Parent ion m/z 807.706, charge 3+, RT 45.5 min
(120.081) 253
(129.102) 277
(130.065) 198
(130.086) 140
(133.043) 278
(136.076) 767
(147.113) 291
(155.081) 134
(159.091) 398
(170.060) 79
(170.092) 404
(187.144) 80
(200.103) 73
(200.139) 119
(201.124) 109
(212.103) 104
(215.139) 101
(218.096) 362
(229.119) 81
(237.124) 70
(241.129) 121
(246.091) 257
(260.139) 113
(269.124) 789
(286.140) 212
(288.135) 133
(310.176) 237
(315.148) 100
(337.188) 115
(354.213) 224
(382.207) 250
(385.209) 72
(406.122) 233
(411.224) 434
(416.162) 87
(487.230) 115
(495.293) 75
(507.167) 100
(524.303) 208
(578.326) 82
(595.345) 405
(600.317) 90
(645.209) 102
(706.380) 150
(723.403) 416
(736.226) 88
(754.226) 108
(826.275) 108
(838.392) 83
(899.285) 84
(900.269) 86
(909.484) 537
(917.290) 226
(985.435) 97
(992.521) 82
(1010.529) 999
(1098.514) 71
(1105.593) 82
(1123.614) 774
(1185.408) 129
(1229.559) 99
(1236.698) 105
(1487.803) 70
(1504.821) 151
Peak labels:
y1-H2O 129.102
y1-NH3 130.086
immonium C(cam) 133.043
immonium Y 136.076
y1 147.113
internal PG 155.081
immonium W 159.091
internal LT-CO 187.144
internal QA 200.103
internal LT 215.139
a2 218.096
b2 246.091
internal TW-CO 260.139
internal PGN 269.124
internal TW 288.135
y2 310.176
internal PGNI 382.207
b3 406.122
y3 411.224
internal TWQA 487.230
internal PGNIL 495.293
b4 507.167
y4 524.303
y5 595.345
y6-NH3 706.380
y6 723.403
b6-H2O 736.226
b6 754.226
b7-H2O 899.285
b7-NH3 900.269
y7 909.484
b7 917.290
y8-H2O 992.521
y8 1010.529
y9-H2O 1105.593
y9 1123.614
b10 1185.408
y10 1236.698
y13 1504.821
Peptide call: NMC[Carbamidomethyl]TSC[Carbamidomethyl]YPGNILTWQALTYK 99%
Elemental formula: C106H161N27O32S3
Bond coverage: 15 of 19
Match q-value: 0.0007
Neutral mass: 2420.096 Da
Order not fixed by the main ion series: N1-M2, S5-C6, P8-N10

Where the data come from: Protease for the digest: trypsin. Spectra were acquired by HCD fragmentation; the instrument was Q Exactive HF.